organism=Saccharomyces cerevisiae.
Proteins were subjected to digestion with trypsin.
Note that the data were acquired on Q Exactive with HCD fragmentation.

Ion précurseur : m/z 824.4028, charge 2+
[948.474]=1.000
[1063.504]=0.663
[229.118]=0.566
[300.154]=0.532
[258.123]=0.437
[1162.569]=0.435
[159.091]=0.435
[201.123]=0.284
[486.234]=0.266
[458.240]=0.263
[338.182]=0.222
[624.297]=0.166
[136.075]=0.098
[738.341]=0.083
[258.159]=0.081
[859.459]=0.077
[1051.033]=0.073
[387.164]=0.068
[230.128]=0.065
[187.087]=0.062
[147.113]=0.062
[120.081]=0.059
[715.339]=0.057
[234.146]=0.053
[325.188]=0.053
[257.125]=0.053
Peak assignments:
m/z 120.08: immonium F
m/z 147.11: y1
m/z 159.09: immonium W
m/z 201.12: a2
m/z 229.12: b2
m/z 230.13: int AW-CO
m/z 234.15: y2
m/z 258.12: int AW
m/z 300.15: b3
m/z 325.19: int PLN
m/z 387.16: int EAW
m/z 458.24: a4
m/z 486.23: b4
m/z 624.30: y5
m/z 715.34: int PLNFQD
m/z 738.34: y6
m/z 948.47: y8
m/z 1063.50: y9
m/z 1162.57: y10
Match: VEAWVDPLNFQDSK
How sure: 99%
Formula: C75H110N18O24; Calculated monoisotopic mass: 1646.7940 Da; Share of listed intensity explained: 89%; Backbone bonds with an ion: 9 of 13; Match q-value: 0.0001; Organism: Saccharomyces cerevisiae; Stretches of unproven order: V1-E2, P7-L8, F10-D12